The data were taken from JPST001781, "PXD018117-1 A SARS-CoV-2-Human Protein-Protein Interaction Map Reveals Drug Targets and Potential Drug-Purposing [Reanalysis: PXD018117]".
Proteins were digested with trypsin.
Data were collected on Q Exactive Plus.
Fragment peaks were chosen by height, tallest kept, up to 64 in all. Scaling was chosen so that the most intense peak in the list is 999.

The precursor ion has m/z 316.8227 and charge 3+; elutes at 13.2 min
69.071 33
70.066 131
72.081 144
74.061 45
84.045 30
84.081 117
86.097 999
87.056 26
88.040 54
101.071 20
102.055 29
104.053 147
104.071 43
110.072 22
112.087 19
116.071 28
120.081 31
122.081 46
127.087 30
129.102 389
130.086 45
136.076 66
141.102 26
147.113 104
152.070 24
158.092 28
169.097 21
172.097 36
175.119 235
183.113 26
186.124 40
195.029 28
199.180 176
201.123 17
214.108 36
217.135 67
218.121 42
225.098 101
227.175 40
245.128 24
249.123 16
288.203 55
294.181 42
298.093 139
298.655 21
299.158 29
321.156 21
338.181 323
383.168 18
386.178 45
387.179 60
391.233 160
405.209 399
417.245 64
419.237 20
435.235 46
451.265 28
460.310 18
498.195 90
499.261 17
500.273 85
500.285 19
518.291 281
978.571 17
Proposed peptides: {"SHGTDLYR": "high"}
Modified residues: none; Calculated mass: 947.4461 Da; Precursor mass error: +0.2 ppm; Intensity explained: 37%; Bond coverage: 5 of 7; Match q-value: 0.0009
Labelled peaks: 74.061 [Imm-T]; 86.097 [Imm-L/I]; 88.040 [Imm-D]; 110.072 [Imm-H]; 112.087 [Imm-R-NH3]; 136.076 [Imm-Y]; 158.092 [y1-NH3]; 175.119 [y1]; 225.098 [b2]; 321.156 [y2-NH3]; 338.181 [y2]; 383.168 [b4]; 451.265 [y3]; 498.195 [b5]